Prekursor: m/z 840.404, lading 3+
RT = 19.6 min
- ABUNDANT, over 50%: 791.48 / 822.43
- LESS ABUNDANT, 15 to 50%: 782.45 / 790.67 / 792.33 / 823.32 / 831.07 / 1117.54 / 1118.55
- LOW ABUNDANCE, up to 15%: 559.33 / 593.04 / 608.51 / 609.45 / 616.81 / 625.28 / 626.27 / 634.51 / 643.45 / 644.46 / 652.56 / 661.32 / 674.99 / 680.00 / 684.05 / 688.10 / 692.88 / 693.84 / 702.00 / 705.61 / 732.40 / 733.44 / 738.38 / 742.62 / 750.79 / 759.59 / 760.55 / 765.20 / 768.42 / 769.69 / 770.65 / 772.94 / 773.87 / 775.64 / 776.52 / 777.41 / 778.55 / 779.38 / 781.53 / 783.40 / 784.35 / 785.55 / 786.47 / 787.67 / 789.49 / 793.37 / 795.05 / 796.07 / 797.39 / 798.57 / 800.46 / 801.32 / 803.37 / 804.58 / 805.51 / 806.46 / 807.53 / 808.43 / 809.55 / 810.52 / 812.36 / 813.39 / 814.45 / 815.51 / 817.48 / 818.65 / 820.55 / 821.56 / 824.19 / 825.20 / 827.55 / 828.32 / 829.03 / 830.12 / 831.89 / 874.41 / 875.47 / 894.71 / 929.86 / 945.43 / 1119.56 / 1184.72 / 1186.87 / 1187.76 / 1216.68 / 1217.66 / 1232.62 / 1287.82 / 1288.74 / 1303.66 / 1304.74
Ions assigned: 652.56 [b16^2+], 661.32 [y6], 732.40 [y7], 733.44 [y7 isotope], 803.37 [y8], 874.41 [y9], 875.47 [y9 isotope], 945.43 [y10], 1117.54 [y12], 1118.55 [y12 isotope], 1216.68 [y13], 1217.66 [y13 isotope], 1232.62 [b15], 1303.66 [b16], 1304.74 [b16 isotope]
Proposed peptide: KAASSSSSAGGVNGAAVN(+0.98)GAAAADEQAAK (98%)
Backbone bonds with an ion: 8 of 28
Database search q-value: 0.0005
Order not shown by the fragments: K1-A15, N18-G19, D24-K29

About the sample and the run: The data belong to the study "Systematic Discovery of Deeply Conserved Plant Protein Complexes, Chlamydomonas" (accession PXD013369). Taxonomy: Chlamydomonas reinhardtii. Conditions of this sample: run type: fraction series; material: whole cells; fraction: 50. Proteins were subjected to digestion with trypsin. Fragmentation type: CID. Expect fragment mass errors of up to 0.5 m/z.